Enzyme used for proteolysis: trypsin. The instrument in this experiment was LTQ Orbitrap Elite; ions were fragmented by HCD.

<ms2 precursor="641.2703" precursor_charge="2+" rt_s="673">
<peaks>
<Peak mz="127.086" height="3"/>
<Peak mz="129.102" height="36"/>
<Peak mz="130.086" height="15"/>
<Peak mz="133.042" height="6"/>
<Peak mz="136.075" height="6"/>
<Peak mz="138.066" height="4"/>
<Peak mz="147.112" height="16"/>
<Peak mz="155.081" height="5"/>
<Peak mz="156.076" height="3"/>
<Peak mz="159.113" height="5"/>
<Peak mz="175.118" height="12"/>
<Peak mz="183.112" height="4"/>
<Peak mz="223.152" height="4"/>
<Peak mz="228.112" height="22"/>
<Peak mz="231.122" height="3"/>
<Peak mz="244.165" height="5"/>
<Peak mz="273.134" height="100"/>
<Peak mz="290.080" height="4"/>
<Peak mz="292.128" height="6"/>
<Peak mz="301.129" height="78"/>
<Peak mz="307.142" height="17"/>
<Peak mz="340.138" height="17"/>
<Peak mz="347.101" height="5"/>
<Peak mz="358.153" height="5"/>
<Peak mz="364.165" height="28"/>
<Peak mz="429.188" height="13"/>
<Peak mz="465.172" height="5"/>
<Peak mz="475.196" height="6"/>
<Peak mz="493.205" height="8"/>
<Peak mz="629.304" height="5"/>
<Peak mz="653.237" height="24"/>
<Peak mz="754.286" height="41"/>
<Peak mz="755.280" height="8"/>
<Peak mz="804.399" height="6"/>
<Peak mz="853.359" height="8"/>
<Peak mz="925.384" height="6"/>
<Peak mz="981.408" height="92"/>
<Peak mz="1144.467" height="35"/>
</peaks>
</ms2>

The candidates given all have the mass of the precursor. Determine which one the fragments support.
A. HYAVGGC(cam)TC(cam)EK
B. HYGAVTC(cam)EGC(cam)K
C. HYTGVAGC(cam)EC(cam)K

B
Tally of matched b and y ions: 5 for A, 13 for B and 7 for C.

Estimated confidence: 0.99
Peak assignments: [(147.112, "y1"), (307.142, "y2"), (364.165, "y3"), (493.205, "y4"), (653.237, "y5"), (754.286, "y6"), (853.359, "y7"), (981.408, "y9"), (1144.467, "y10"), (301.129, "b2"), (358.153, "b3"), (429.188, "b4"), (629.304, "b6"), (129.102, "y1-H2O"), (130.086, "y1-NH3"), (475.196, "y4-H2O"), (340.138, "b3-H2O"), (273.134, "a2"), (290.080, "int(C(cam)E)"), (292.128, "int(YGA)"), (347.101, "int(C(cam)EG)"), (133.042, "immonium C(cam)"), (136.075, "immonium Y")]